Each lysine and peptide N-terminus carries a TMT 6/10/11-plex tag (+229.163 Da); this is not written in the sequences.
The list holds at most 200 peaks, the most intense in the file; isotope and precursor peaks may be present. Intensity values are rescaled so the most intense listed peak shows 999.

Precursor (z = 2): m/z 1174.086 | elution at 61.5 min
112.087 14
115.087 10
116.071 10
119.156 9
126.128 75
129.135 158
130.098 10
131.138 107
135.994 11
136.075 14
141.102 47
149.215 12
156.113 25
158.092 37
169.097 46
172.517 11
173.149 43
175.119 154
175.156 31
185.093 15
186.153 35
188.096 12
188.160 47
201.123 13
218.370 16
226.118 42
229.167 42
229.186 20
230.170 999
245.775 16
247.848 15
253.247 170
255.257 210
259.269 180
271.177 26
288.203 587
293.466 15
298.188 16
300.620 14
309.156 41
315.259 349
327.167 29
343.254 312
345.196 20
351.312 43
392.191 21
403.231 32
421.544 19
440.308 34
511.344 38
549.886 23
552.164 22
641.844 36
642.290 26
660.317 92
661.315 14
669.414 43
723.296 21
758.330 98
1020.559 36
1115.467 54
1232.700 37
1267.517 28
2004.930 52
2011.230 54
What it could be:
1. IPAGTTSYLVNQDD[-18.0106]EEDLR: 0.30
2. LPAGTTSYLVNQDD[-18.0106]EEDLR: 0.30
3. IPAGTTSYLVNQDDE[-18.0106]EDLR: 0.10
4. IPAGTTSYLVNQDDEE[-18.0106]DLR: 0.10
5. something unlisted: 0.20
Neutral mass: 2346.157 Da
Fragment matches under the best match:
| m/z | ion |
|---|---|
| 112.087 | imm(R-17) |
| 126.128 | tag reporter |
| 129.135 | tag reporter |
| 131.138 | tag reporter |
| 136.075 | imm(Y) |
| 141.102 | internal-PA-28 |
| 158.092 | y1-17 |
| 169.097 | internal-PA |
| 175.119 | y1 |
| 226.118 | internal-PAG |
| 230.170 | tag ion |
| 271.177 | y2-17 |
| 288.203 | y2 |
| 315.259 | a1 |
| 327.167 | internal-PAGT |
| 343.254 | b1 |
| 403.231 | y3 |
| 440.308 | b2 |
| 511.344 | b3 |
| 669.414 | b5 |
| 758.330 | y6 |
| 1020.559 | b8 |
| 1115.467 | y9 |
| 1232.700 | b10 |
| 2004.930 | y18 |

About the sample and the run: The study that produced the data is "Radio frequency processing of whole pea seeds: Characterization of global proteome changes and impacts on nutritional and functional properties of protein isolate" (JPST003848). Organism: Lathyrus oleraceus subsp. oleraceus. Conditions of this sample: material: seed protein isolate. Digestion was done with trypsin. The mass spectrometer was Q Exactive.